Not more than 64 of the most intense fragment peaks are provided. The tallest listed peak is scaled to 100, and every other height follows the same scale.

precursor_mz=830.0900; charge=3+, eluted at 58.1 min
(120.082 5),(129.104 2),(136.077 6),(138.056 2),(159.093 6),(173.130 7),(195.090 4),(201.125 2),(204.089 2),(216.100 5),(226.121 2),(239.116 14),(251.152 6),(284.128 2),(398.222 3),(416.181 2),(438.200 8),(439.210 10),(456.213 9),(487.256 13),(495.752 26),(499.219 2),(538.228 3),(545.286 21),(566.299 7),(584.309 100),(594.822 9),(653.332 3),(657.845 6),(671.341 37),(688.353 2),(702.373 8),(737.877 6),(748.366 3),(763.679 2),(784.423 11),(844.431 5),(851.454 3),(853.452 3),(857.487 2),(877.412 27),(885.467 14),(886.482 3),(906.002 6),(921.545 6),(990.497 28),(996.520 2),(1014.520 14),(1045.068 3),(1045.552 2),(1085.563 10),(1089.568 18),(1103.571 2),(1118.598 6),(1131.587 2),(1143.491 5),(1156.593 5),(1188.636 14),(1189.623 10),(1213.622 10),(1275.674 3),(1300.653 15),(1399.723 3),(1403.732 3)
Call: THPSDPLELVVSGAAETLSPPQN[Deamidated]K, 65%; THPSDPLELVVSGAAETLSPPQ[Deamidated]NK, 30%
Localization is not certain.
Precursor neutral mass: 2487.248 Da
Ions assigned, taking the likeliest candidate: 487.26 is y4, 584.31 is y5, 671.34 is y6, 784.42 is y7, 885.47 is y8, 1014.52 is y9, 1085.56 is y10, 1156.59 is y11, 1213.62 is y12, 1300.65 is y13, 1399.72 is y14, 239.12 is b2, 538.23 is b5, 748.37 is b7, 877.41 is b8, 439.21 is b8(2+), 990.50 is b9, 495.75 is b9(2+), 1089.57 is b10, 545.29 is b10(2+), 1188.64 is b11, 594.82 is b11(2+), 1275.67 is b12, 1403.73 is b14, 702.37 is b14(2+), 737.88 is b15(2+), 129.10 is y1-H2O, 653.33 is y6-H2O, 996.52 is y9-H2O, 657.85 is b13-H2O(2+), 173.13 is int. LS-CO, 201.13 is int. LS, 216.10 is int. SGA, 226.12 is int. PQ, 438.20 is int. PPQN[Deamidated]

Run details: The biological source of the sample is Homo sapiens. Ions fragmented via HCD.